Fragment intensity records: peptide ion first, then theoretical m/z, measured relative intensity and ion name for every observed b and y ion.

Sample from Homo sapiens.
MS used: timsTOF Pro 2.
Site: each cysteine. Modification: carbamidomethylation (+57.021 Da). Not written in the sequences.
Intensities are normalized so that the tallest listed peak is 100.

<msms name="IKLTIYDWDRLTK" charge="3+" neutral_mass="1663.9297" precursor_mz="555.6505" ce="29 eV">
<productMz>248.160 456.318 467.243 517.346 548.775 569.402 605.317 632.373 655.841 712.383 759.919 776.430 818.452 933.479 1096.542 1209.626 1310.674</productMz>
<abundance>42 100 29 26 57 18 29 16 29 29 8 40 10 9 56 25 8</abundance>
<ann>"y2" "b4" "y7^2" "y4" "y8^2" "b5" "y9^2" "y5" "y10^2" "y11^2" "b12^2" "y12^2" "y6" "y7" "y8" "y9" "y10"</ann>
</msms>

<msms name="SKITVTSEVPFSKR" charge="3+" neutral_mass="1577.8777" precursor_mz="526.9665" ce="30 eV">
<productMz>216.134 269.161 303.214 317.687 329.218 390.246 430.266 431.743 475.259 525.783 529.334 537.314 575.317 595.327 625.841 630.382 634.367 682.383 717.414 733.436 846.457 862.478 945.525 949.510 1042.578 1050.558 1149.626 1250.674</productMz>
<abundance>5 3 7 9 4 10 8 4 3 4 7 32 1 3 2 6 100 5 11 15 5 5 3 4 3 15 4 2</abundance>
<ann>"b2" "y4^2" "y2" "y5^2" "b3" "y3" "b4" "y7^2" "y8^2" "y9^2" "b5" "y4" "y10^2" "b11^2" "y11^2" "b6" "y5" "y12^2" "b7" "y6" "b8" "y7" "b9" "y8" "b10" "y9" "y10" "y11"</ann>
</msms>

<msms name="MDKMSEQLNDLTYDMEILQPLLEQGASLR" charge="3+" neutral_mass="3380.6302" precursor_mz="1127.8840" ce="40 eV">
<productMz>375.235 542.311 593.242 606.341 631.352 662.883 849.466 850.343 963.427 972.905 1029.447 1077.470 1083.616 1085.989 1150.018 1210.112 1211.674 1266.654 1324.758 1406.629 1440.179 1569.692</productMz>
<abundance>54 56 31 47 13 100 28 61 65 48 13 15 51 34 12 84 26 13 27 12 35 12</abundance>
<ann>"y3" "y10^2" "b5" "y11^2" "y6" "y12^2" "y15^2" "b7" "b8" "b16^2" "b17^2" "b9" "y10" "b18^2" "b19^2" "y21^2" "y11" "y22^2" "y12" "b12" "b24^2" "b13"</ann>
</msms>

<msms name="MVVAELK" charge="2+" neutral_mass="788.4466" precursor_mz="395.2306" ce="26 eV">
<productMz>260.197 330.185 389.239 401.222 460.277 530.264 559.345</productMz>
<abundance>58 67 59 48 100 15 33</abundance>
<ann>"y2" "b3" "y3" "b4" "y4" "b5" "y5"</ann>
</msms>

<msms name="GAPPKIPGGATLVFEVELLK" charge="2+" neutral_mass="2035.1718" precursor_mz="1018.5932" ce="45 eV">
<productMz>451.266 502.324 564.350 601.392 947.531 1261.740 1472.836 1585.920</productMz>
<abundance>6 5 100 21 38 14 22 6</abundance>
<ann>"b5" "y4" "b6" "y5" "b11" "y11" "y14" "y15"</ann>
</msms>